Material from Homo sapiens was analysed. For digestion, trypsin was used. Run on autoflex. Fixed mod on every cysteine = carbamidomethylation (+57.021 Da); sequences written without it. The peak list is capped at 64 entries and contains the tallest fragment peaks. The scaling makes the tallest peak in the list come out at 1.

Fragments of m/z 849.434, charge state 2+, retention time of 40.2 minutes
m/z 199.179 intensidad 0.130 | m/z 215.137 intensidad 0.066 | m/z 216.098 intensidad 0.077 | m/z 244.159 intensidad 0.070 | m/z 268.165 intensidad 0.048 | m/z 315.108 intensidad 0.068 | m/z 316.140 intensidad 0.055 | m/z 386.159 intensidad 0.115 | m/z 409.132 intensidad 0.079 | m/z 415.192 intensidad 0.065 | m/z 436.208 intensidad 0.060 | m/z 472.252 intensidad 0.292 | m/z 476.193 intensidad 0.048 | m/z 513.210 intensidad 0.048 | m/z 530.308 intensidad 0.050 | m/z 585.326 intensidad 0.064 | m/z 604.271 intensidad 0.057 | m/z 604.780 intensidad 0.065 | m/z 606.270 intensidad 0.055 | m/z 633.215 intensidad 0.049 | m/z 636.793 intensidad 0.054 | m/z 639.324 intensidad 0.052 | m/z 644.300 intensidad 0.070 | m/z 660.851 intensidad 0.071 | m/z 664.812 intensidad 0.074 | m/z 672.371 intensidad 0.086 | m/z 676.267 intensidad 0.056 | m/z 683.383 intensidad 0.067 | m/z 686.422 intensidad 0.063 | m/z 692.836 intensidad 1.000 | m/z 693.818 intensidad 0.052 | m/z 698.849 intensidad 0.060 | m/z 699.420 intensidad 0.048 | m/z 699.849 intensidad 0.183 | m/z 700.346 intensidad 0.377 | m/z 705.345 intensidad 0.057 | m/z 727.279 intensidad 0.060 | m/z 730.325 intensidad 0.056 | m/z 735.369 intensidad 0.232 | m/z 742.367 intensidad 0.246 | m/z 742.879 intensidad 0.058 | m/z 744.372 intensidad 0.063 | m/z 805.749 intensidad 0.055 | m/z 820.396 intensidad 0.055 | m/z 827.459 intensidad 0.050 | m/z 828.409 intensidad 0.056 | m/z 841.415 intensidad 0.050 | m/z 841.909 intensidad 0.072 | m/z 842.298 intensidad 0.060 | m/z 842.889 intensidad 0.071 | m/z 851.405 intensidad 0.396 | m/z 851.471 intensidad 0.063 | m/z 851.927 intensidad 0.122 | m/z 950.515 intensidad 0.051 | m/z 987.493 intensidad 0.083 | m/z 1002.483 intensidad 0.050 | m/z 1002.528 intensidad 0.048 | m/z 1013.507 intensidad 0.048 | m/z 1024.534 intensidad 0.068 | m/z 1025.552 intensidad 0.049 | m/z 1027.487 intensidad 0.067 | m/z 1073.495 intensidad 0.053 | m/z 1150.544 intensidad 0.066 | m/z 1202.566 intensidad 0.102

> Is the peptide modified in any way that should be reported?
None.

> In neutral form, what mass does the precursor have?
Mass (neutral) 1696.853 Da, computed as (m/z − 1.00728) × 2.

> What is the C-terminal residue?
Lysine, written K.

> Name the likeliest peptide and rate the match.
- TLVPHYCELVGANPK (99%)

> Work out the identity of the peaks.
215.137  b2
436.208  b7 2+
530.308  b5-H2O
585.326  y6
644.300  y11 2+
692.836  y12 2+
742.367  y13 2+
827.459  y8
987.493  y9
1150.544  y10

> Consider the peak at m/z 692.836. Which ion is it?
The annotation at m/z 692.836 is y12 2+, which stands for the last 12 residues (PHYCELVGANPK), charge 2+.